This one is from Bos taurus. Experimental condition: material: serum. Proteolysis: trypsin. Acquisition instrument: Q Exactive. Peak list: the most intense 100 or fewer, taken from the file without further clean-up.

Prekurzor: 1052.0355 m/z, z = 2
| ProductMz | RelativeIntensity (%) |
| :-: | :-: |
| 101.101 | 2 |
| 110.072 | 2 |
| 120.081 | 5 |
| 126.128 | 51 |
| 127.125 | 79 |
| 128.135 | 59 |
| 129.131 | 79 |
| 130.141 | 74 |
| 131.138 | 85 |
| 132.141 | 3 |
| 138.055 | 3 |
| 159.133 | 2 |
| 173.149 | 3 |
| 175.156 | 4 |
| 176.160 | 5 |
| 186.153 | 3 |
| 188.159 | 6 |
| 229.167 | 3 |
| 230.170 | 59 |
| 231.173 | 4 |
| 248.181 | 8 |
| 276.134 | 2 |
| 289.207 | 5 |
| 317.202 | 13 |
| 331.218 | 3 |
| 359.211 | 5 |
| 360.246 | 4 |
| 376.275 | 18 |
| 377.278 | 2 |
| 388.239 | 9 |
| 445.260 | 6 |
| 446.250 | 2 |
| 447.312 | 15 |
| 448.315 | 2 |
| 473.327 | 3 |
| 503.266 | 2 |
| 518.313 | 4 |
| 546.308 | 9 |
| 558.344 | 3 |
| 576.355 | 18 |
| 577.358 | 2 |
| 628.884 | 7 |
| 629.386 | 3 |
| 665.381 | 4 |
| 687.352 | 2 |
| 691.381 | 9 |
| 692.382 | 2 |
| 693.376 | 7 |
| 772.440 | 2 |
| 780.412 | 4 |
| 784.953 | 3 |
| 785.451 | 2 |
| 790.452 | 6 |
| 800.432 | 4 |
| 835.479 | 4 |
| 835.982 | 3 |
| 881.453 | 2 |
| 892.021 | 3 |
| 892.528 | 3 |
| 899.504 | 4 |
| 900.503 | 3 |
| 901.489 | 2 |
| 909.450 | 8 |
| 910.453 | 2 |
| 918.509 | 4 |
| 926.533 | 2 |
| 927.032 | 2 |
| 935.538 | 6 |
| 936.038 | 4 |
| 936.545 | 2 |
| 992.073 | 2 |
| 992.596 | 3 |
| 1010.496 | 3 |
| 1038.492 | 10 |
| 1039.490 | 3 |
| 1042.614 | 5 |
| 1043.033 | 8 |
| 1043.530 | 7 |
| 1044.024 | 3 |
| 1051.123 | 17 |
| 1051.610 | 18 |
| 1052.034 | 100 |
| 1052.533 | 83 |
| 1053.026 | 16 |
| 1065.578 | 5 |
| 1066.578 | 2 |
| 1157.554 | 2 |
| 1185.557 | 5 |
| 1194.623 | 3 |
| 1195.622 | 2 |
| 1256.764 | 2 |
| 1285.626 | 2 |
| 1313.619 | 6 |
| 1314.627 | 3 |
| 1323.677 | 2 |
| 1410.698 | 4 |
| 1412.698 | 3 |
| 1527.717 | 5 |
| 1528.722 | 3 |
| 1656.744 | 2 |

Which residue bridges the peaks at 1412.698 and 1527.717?
Observed difference: 115.019. Matching residue: aspartate (D). Residue mass: 115.027.

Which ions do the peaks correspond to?
mz,ion
376.275,y1 +K(tmt)
447.312,y2 +A
576.355,y3 +E
691.381,y4 +D
790.452,y5 +V
918.509,y6 +Q
1065.578,y7 +F
1194.623,y8 +E
1410.698,y10 +SE
317.202,b1 +(tmt)-S
388.239,b2 +A
445.260,b3 +G
546.308,b4 +T
693.376,b5 +F
780.412,b6 +S
909.450,b7 +E
1038.492,b8 +E
1185.557,b9 +F
1313.619,b10 +Q
1412.698,b11 +V
1527.717,b12 +D
1656.744,b13 +E
558.344,y3-18
772.440,y5-18
901.489,y6-17
289.207,a1
360.246,a2
518.313,a4
665.381,a5
881.453,a7
1010.496,a8
1285.626,a10
1043.033,prec-18^2+
1052.034,prec^2+
276.134,internal-FQ
120.081,imm. F
230.170,tag ion
126.128,reporter ion
127.125,reporter ion
128.135,reporter ion
129.131,reporter ion
130.141,reporter ion
131.138,reporter ion
132.141,reporter ion isotope
231.173,tag ion isotope
377.278,y1 isotope
448.315,y2 isotope
577.358,y3 isotope
692.382,y4 isotope
910.453,b7 isotope
1039.490,b8 isotope
1043.530,prec-18^2+ isotope
1044.024,prec-18^2+ 2nd isotope
1052.533,prec^2+ isotope
1053.026,prec^2+ 2nd isotope
1066.578,y7 isotope
1195.622,y8 isotope
1314.627,b10 isotope
1528.722,b12 isotope

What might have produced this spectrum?
(tmt)-SAGTFSEEFQVDEAK(tmt) [0.99]

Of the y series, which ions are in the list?
y1, y2, y3, y4, y5, y6, y7, y8 and y10.